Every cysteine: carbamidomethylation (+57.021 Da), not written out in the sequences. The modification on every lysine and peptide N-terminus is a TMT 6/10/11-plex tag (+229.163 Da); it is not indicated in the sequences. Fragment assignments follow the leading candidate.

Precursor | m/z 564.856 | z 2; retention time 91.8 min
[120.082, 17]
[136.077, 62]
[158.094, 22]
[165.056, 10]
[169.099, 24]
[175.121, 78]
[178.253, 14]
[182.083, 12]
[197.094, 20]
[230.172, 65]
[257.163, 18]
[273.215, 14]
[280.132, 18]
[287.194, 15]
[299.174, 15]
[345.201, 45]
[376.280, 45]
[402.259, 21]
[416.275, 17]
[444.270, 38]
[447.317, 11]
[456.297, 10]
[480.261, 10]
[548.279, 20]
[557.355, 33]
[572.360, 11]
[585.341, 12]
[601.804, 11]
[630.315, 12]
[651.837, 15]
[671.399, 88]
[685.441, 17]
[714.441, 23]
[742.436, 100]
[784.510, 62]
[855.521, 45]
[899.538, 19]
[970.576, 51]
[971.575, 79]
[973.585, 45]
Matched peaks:
175.121 y1
572.360 y5
685.441 y6
784.510 y7
345.201 b1
444.270 b2
557.355 b3
671.399 b4
742.436 b5
855.521 b6
158.094 y1-NH3
257.163 y2-NH3
416.275 a2
714.441 a5
299.174 internal LNA
230.172 tag ion
Putative peptide: DVLNALVR
Assignment confidence: near certain, 99%
Other candidates: none in contention
Calculated monoisotopic mass: 1127.6865 Da | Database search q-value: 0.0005 | Protein: Isoleucine--tRNA ligase (ileS, B8FT35) | Residues the ladder does not order: none

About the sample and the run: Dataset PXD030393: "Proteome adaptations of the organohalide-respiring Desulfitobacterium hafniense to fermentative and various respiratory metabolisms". Organism: Desulfitobacterium hafniense DCB-2. The sample: strain: DCB-2; material: cells; extract: OFF-Gel peptide fraction; fraction: 06. enzyme=trypsin. Peptides were fragmented with HCD and the spectra were recorded on Orbitrap Fusion Lumos.